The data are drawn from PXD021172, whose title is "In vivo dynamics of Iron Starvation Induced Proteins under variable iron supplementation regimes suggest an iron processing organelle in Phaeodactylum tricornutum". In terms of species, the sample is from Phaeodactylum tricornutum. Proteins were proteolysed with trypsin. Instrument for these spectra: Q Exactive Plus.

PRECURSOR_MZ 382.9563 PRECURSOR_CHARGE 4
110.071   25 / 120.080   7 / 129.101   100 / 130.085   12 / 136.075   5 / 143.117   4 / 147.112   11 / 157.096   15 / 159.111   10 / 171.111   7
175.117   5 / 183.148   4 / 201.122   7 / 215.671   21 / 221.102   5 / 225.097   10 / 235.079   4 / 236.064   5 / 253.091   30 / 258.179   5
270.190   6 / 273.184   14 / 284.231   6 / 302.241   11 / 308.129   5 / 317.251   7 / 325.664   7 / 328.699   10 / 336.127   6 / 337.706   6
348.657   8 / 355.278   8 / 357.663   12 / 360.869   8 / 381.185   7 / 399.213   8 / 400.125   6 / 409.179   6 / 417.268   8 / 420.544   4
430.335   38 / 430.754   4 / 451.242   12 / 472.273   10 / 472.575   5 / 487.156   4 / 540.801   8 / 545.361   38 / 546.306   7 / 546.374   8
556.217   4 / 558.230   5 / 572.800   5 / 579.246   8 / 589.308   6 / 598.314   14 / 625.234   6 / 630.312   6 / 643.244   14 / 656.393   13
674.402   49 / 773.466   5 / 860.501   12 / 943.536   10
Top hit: IGVDHM[+15.9949]SVEDLK[+42.0470]K
Confidence: 70%
Not ruled out: IGVDH[+15.9949]MSVEDLK[+42.0470]K 15%
Source protein: Ribosomal protein (PTTT1_LOCUS25626, A0A8J9X2Z5); Observed mass: 1527.796 Da
Marked peaks, assuming the first:
129.10  y1-18
674.40  y5
545.36  y4
430.34  y3
253.09  int DH
110.07  Imm-H
215.67  y3(2+)
157.10  int GV
598.31  y10-64(2+)
273.18  y4(2+)
656.39  y5-18
130.09  y1-17
860.50  y7
147.11  y1
225.10  int DH-28
328.70  y5-18(2+)
943.54  y8-64
540.80  y9-64(2+)
171.11  b2
317.25  y2
630.31  y10(2+)
409.18  int GVDH
337.71  y5(2+)
284.23  int LK[+42.0470]
400.13  int DHM[+15.9949]
773.47  y6
572.80  y9(2+)
472.58  y12(3+)
430.75  y7(2+)
143.12  a2
420.54  y10(3+)
487.16  int DHM[+15.9949]S